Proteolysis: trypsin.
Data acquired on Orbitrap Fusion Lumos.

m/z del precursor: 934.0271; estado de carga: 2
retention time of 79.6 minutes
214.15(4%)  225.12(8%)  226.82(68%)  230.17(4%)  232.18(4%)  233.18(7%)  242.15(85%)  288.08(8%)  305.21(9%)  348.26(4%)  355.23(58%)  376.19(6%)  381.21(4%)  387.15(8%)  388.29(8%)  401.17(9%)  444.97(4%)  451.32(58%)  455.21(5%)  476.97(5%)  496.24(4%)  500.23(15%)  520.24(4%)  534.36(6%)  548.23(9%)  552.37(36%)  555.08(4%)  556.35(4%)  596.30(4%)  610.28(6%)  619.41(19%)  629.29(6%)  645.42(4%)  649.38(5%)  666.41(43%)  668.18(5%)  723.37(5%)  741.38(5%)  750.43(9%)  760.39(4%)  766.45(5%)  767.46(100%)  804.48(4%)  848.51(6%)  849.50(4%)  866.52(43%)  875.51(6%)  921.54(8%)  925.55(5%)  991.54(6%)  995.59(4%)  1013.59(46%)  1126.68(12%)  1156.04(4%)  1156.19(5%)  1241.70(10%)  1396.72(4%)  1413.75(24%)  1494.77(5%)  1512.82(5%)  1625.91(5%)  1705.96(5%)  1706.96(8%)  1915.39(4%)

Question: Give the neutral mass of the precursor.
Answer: The value is 1866.040 Da, the product of (m/z − 1.00728) and 2.

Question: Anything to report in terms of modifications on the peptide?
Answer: Yes. Modification list: a TMTpro tag on K14.

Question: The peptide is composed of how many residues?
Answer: 14 amino acid residues.

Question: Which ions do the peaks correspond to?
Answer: y1 451.32, y2 552.37, y3 666.41, y4 767.46, y5 866.52, y6 1013.59, y7 1126.68, y8 1241.70, y10 1413.75, y11 1512.82, y12 1625.91, b2 242.15, b3 355.23, b7 741.38, y2-H2O 534.36, y3-NH3 649.38, y4-NH3 750.43, y5-H2O 848.51, y5-NH3 849.50, y6-H2O 995.59, y10-NH3 1396.72, b2-NH3 225.12, b7-H2O 723.37, a2 214.15, int. GDD 288.08, int. DLF 376.19, int. VGDD 387.15, int. GDDL 401.17, cleaved tag 305.21

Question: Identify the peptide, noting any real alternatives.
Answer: IQLVGDDLFVTNTK(tmtpro) (0.99)

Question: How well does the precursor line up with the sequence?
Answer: Error in ppm: -1.4 (calculated m/z 934.0284).

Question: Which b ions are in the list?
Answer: b2, b3 and b7.